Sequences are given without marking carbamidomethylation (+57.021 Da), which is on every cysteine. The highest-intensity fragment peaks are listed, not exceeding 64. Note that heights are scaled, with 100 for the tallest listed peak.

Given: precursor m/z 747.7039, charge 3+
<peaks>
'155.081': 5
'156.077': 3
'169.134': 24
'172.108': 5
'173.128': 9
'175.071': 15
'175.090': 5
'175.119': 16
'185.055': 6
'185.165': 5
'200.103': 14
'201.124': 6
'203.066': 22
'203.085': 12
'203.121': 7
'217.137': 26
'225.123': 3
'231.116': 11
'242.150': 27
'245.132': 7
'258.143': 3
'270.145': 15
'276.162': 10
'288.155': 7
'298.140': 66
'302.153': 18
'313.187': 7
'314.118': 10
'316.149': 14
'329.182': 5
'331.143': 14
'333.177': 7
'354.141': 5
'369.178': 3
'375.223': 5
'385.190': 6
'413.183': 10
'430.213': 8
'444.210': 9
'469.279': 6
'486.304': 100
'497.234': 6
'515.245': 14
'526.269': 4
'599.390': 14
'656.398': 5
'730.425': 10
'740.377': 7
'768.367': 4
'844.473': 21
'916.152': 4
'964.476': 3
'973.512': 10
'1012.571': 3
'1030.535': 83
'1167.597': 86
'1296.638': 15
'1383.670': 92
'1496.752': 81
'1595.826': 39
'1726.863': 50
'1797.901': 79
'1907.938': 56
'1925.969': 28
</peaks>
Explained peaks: y4+ = 486.30, y12+ = 1383.67, y10+ = 1167.60, y9+ = 1030.54, y13+ = 1496.75, y16+ = 1797.90, b3-H2O+ = 298.14, y17-H2O+ = 1907.94, y15+ = 1726.86, y14+ = 1595.83, y17+ = 1925.97, int. IQ = 242.15, int. ML-CO = 217.14, b2+ = 203.07, y7+ = 844.47, int. AMV = 302.15, y1+ = 175.12, y11+ = 1296.64, a2+ = 175.07, b5+ = 515.25, int. QA = 200.10, int. QAM = 331.14, b3+ = 316.15, y5+ = 599.39, int. AM = 203.09, int. MV = 231.12, y8+ = 973.51, y6+ = 730.43, int. SI-CO = 173.13, b4+ = 444.21, int. QAMV = 430.21, int. MV-CO = 203.12, y13-NH3++ = 740.38, int. ML = 245.13, a3+ = 288.16, int. IQA = 313.19, int. SI = 201.12, b5-H2O+ = 497.23, b2-H2O+ = 185.06, y4-NH3+ = 469.28, int. SEH = 354.14, int. QA-CO = 172.11, int. SIQ = 329.18, int. AM-CO = 175.09
Possible sequences:
1) DSIQAMVISEHGENMLPLTR 99%
Modified residues: none
Calculated monoisotopic mass: 2240.0929 Da
Mass error: -1.4 ppm
Intensity explained: 90%
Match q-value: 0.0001
Protein match: Malate dehydrogenase (mdh, A0A060HG74)
Taxon: Nitrososphaera viennensis
Measured neutral mass: 2240.090 Da

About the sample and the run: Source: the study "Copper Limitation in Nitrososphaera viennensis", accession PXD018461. The analysed material came from Nitrososphaera viennensis EN76. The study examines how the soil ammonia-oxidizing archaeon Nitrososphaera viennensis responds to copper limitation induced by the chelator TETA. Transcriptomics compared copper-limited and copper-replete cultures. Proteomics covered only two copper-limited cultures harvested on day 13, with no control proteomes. Experimental condition: strain: EN76; material: cells; treatment: copper limitation (TETA chelator); time: 13 days; extract: TRIzol protein extract. Peptides were generated by digestion with trypsin. Instrument = Q Exactive Plus. Processing: isotope clusters collapsed and converted to charge 1; other peaks left as measured.